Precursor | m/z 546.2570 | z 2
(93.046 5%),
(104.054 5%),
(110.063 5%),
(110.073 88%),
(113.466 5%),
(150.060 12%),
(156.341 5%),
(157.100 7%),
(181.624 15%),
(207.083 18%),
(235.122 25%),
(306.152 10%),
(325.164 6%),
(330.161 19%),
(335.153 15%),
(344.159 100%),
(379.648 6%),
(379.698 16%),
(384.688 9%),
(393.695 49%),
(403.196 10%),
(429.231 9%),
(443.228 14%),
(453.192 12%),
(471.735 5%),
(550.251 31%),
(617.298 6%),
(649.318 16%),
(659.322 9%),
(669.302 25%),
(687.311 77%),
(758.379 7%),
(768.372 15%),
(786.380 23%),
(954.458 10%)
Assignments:
immonium M	104.05
immonium H	110.07
y1	150.06
VG internal	157.10
y2	207.08
b2	235.12
y3	306.15
b5-H2O^2	335.15
b5^2	344.16
b6-H2O^2	384.69
b6^2	393.70
b3-H2O	403.20
b7^2	443.23
WEH internal	453.19
b8^2	471.74
b4	550.25
PWEHV internal	649.32
b5-H2O	669.30
b5	687.31
b6-H2O	768.37
b6	786.38
y8	954.46
Hits:
- HPWEHVVGM	99%
Modifications: none; Chemical formula: C50H70N14O12S; Calculated monoisotopic mass: 1090.5018 Da; Error: -2.2 ppm; Explained intensity: 83%; Bonds covered: 7 of 8; Observed mass: 1090.499 Da; Specificity: one end was not made by the enzyme; Order not fixed by the main ion series: W3-E4

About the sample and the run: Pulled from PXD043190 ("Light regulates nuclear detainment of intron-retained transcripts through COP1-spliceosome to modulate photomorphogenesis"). In terms of species, the sample is from Arabidopsis thaliana. The sample: genotype: DCS2 overexpression (YFP tag); treatment: immunoprecipitation bait DCS2 (YFP tag). Enzyme: trypsin. Fragmentation by HCD; spectra measured on Orbitrap Fusion.